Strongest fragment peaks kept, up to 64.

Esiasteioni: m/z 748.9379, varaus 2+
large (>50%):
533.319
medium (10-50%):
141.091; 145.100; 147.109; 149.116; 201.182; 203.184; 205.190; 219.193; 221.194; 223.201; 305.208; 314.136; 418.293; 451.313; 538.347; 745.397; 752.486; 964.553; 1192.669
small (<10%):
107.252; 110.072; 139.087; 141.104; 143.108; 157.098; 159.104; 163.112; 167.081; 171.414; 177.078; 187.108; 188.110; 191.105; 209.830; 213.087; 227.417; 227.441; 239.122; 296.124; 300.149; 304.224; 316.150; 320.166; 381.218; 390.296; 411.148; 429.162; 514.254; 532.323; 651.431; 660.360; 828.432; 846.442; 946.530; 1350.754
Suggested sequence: [iTRAQ8plex]-LDPDTISK[iTRAQ8plex]
Confidence: 0.99
Modified residues: an iTRAQ 8-plex tag on the N-terminus and an iTRAQ 8-plex tag on K8
Chemical formula: C52[13C]14H113N15[15N]2O21
Theoretical neutral mass: 1495.8707 Da
Error: -6.3 ppm
Intensity explained: 43%
Bond coverage: 6 of 7
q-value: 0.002
Matched peaks: y1 = 451.313, y2 = 538.347, y3 = 651.431, y6 = 964.553, b1 = 418.293, b2 = 533.319, b4 = 745.397, b5 = 846.442, b5-H2O = 828.432, a1 = 390.296, internal-DP = 213.087, intact tag = 305.208

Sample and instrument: The sample was taken from Capra hircus. Sample conditions: strain: Anhui white goat; material: ovary; itraq mix: prepubertal and pubertal ovaries. Digestion of the proteins employed trypsin. Instrument | Q Exactive HF.